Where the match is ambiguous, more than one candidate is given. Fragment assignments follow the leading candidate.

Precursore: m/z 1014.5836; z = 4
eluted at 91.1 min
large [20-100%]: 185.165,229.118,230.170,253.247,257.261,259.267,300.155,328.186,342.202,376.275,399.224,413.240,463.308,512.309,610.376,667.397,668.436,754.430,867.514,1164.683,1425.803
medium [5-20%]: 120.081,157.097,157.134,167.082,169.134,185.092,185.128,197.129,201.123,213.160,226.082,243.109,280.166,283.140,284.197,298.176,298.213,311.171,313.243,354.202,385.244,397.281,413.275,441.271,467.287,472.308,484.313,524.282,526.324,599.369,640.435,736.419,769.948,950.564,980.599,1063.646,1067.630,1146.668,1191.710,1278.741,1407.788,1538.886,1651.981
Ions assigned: {"imm F": 120.08, "int PS-CO": 157.10, "int LA-CO": 157.13, "int PS-H2O": 167.08, "int PV-CO": 169.13, "int PS": 185.09, "int LA": 185.13, "a2+": 185.17, "int PV": 197.13, "int LS": 201.12, "b2+": 213.16, "int LD": 229.12, "whole tag": 230.17, "int QN": 243.11, "int PSL-H2O": 280.17, "int PGQ": 283.14, "int PSL": 298.18, "int LAI": 298.21, "int DLA": 300.16, "int PVN": 311.17, "b3+": 328.19, "int LDL": 342.20, "y1+": 376.28, "int LDLA": 413.24, "a4+": 413.28, "b4+": 441.27, "y2+": 463.31, "int NK[TMT6plex]": 472.31, "a5+": 484.31, "b5+": 512.31, "int PGQLQ": 524.28, "y3+": 610.38, "y4+": 667.40, "y5-H2O+": 736.42, "y5+": 754.43, "y6+": 867.51, "y7+": 980.60, "y8+": 1067.63, "y9-H2O+": 1146.67, "y9+": 1164.68}
Assignment: VLDLAIPVNK[TMT6plex]PGQLQSFLLSGTQNQPSLLSGFSK[TMT6plex]
Reliability: highly likely, 90%
Mods: a TMT 6/10/11-plex tag on K10 and a TMT 6/10/11-plex tag on K34; Calculated monoisotopic mass: 4054.2872 Da; Error: +4.4 ppm; Matched intensity: 70%; Neutral mass: 4054.305 Da; Order not fixed by the main ion series: V1-L2, I6-Q25

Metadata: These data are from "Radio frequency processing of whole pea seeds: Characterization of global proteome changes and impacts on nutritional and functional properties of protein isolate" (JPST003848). The sample was sourced from Lathyrus oleraceus subsp. oleraceus. Sample conditions: material: seed protein isolate. The proteins were cleaved with trypsin. For these measurements the instrument was Q Exactive.